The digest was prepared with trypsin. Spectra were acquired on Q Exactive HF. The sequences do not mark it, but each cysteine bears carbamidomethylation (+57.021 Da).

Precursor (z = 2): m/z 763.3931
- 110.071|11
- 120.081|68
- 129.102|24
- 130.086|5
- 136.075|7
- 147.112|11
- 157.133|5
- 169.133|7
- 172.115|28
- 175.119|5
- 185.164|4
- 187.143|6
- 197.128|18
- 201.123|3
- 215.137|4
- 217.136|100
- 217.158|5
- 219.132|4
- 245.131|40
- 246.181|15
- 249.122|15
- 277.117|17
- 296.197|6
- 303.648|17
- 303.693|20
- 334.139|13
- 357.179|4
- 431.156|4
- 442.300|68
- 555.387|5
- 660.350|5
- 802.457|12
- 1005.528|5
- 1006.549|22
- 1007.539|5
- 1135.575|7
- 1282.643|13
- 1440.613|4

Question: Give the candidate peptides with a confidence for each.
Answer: MIFEGFDMLPVVK (prob. 99%)

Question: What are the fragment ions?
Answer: 147.112 is y1+, 246.181 is y2+, 442.300 is y4+, 555.387 is y5+, 1005.528 is y9+, 245.131 is b2+, 129.102 is y1-H2O+, 130.086 is y1-NH3+, 217.136 is a2+, 169.133 is internal PV-CO, 197.128 is internal PV, 249.122 is internal FE-CO, 277.117 is internal FE, 296.197 is internal PVV, 334.139 is internal FEG, 120.081 is imm F

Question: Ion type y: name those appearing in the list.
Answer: y1, y2, y4, y5 and y9.